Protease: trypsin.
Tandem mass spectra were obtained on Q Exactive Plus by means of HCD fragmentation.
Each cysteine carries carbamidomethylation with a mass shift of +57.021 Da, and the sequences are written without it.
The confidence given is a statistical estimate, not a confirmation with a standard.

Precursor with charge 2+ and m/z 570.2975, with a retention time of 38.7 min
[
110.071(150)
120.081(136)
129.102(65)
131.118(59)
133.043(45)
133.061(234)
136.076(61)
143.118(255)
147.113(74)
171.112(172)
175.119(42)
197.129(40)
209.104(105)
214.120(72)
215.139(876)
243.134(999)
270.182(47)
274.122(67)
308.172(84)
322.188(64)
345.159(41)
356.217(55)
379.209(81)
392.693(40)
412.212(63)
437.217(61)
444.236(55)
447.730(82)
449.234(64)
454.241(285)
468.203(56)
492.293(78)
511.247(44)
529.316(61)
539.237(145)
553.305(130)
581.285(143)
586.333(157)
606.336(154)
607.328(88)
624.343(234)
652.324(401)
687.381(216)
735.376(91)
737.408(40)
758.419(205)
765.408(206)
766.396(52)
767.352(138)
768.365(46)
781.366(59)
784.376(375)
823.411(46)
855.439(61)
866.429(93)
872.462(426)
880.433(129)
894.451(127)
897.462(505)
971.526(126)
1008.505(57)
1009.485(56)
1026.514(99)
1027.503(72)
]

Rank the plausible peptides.
LELCAVHALN - 0.99

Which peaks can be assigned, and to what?
110.071 imm H; 133.043 imm C(cam); 133.061 y(1); 143.118 internal AV-CO; 171.112 internal AV; 209.104 internal HA; 215.139 a(2); 243.134 b(2); 274.122 internal LC; 308.172 internal AVH; 322.188 internal HAL; 345.159 internal LCA; 356.217 b(3); 379.209 internal AVHA; 392.693 y(7)²⁺; 412.212 b(7)²⁺; 437.217 y(4)-NH3; 447.730 b(8)²⁺; 449.234 y(8)²⁺; 454.241 y(4); 468.203 internal CAVH; 553.305 y(5); 607.328 y(6)-NH3; 624.343 y(6); 767.352 y(7)-NH3; 784.376 y(7); 823.411 b(7); 880.433 y(8)-NH3; 894.451 b(8); 897.462 y(8); 1008.505 y(9)-H2O; 1009.485 y(9)-NH3; 1026.514 y(9)

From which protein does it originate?
Josephin-2 (JOSD2, Q8TAC2), residues 21 to 30.

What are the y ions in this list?
y1, y4, y5, y6, y7, y8 and y9.

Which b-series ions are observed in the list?
b2, b3, b7 and b8.